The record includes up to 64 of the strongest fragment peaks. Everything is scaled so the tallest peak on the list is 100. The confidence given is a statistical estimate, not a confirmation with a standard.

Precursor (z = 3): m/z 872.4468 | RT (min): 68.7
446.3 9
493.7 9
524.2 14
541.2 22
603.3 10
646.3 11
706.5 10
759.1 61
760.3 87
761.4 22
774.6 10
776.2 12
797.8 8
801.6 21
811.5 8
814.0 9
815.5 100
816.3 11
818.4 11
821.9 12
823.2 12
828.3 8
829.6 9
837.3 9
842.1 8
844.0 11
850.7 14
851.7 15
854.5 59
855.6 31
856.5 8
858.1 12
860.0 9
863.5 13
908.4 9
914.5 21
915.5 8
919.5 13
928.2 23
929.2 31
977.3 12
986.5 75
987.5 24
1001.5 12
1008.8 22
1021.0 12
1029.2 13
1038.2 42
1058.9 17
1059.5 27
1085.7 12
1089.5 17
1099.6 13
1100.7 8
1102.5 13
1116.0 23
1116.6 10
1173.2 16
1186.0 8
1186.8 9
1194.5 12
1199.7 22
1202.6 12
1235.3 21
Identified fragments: 446.3 is y4, 524.2 is b6-NH3, 541.2 is b6, 646.3 is y6, 759.1 is b15²⁺, 760.3 is y7, 761.4 is y7 iso1, 815.5 is b16²⁺, 851.7 is y16²⁺, 914.5 is b9, 915.5 is b9 iso1, 986.5 is y9, 987.5 is y9 iso1, 1001.5 is b10, 1021.0 is b20²⁺, 1038.2 is y19²⁺, 1085.7 is b21²⁺, 1099.6 is y10, 1100.7 is y10 iso1, 1194.5 is y23²⁺, 1199.7 is b23²⁺, 1235.3 is b24²⁺
Top hit: VQGAGQPYLSGDTNQILINAEDIAK, 0.50 or VQGAGQPYLSGDTNQILLNAEDIAK, 0.50
I/L variants: identical fragment masses.

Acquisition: The peptides result from digestion with trypsin. Peptides were fragmented with CID and the spectra were recorded on LTQ Orbitrap Velos. Low-resolution MS/MS; allow 0.5 m/z on fragment masses.